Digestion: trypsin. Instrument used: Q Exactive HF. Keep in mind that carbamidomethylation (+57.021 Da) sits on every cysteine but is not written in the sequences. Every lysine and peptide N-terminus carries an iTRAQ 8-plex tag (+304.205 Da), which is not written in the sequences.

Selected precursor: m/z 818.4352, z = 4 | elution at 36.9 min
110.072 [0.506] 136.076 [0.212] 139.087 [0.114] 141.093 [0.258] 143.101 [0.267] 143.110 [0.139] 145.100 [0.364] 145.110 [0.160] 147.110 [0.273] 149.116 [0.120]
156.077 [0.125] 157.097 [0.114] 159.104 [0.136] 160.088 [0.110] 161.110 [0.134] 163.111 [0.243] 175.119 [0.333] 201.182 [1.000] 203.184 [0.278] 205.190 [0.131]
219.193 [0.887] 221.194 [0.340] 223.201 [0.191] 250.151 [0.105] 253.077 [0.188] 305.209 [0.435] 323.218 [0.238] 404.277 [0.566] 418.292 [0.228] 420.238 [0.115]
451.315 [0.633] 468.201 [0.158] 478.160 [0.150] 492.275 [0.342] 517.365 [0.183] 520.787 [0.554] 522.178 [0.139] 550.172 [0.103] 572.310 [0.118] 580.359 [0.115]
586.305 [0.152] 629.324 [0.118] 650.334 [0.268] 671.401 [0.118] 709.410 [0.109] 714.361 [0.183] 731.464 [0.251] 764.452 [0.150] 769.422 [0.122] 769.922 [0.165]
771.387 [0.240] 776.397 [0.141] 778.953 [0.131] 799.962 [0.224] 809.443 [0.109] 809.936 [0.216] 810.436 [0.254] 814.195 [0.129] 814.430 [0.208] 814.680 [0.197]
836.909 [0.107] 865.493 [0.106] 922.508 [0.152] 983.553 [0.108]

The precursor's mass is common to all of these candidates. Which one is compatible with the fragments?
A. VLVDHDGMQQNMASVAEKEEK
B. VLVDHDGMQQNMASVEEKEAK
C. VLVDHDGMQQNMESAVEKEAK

A

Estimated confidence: 0.99
Explained peaks:
m/z 451.32: y1
m/z 580.36: y2
m/z 709.41: y3
m/z 671.40: y6 2+
m/z 764.45: y8 2+
m/z 799.96: y9 2+
m/z 865.49: y10 2+
m/z 922.51: y11 2+
m/z 404.28: b1
m/z 517.37: b2
m/z 731.46: b4
m/z 983.55: b6
m/z 492.28: b6 2+
m/z 520.79: b7 2+
m/z 586.31: b8 2+
m/z 650.33: b9 2+
m/z 714.36: b10 2+
m/z 771.39: b11 2+
m/z 836.91: b12 2+
m/z 814.20: precursor-NH3 4+
m/z 110.07: imm H